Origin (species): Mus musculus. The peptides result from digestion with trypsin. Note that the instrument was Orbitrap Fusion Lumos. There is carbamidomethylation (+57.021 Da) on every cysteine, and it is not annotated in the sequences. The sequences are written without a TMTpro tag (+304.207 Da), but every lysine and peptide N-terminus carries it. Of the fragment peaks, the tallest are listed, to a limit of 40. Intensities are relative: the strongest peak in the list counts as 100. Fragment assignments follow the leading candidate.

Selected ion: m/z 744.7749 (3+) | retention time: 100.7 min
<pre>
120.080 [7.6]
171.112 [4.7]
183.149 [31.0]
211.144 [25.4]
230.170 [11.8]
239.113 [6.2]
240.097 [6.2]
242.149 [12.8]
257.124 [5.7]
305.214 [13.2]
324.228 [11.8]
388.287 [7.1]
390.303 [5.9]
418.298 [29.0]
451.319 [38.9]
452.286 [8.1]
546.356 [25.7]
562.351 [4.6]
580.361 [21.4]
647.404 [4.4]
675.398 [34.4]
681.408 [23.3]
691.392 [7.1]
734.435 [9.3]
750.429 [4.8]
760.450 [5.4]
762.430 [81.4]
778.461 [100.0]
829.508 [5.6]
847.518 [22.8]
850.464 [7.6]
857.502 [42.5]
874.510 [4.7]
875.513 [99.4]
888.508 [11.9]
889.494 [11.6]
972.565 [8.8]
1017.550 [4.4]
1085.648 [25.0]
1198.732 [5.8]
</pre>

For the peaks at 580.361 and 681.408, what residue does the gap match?
That is a gap of 101.047, so it matches threonine (T) (residue mass 101.048).

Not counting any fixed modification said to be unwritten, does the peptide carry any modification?
The answer is no.

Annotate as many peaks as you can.
183.149	int(LP-28)
211.144	int(LP)
242.149	int(LQ)
257.124	int(QQ)
305.214	tag ion
324.228	int(LPI)
390.303	a1
418.298	b1
451.319	y1
452.286	int(PILQ)
546.356	b2
562.351	y2-18
580.361	y2
647.404	a3
675.398	b3
681.408	y3
734.435	a4
760.450	y4-18
762.430	b4
778.461	y4
847.518	a5
857.502	b5-18
875.513	b5
888.508	y5-18
889.494	y5-17
972.565	b6
1017.550	y6-17
1085.648	b7
1198.732	b8

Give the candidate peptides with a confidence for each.
LQESLPILQQPTEK
Probability: 99%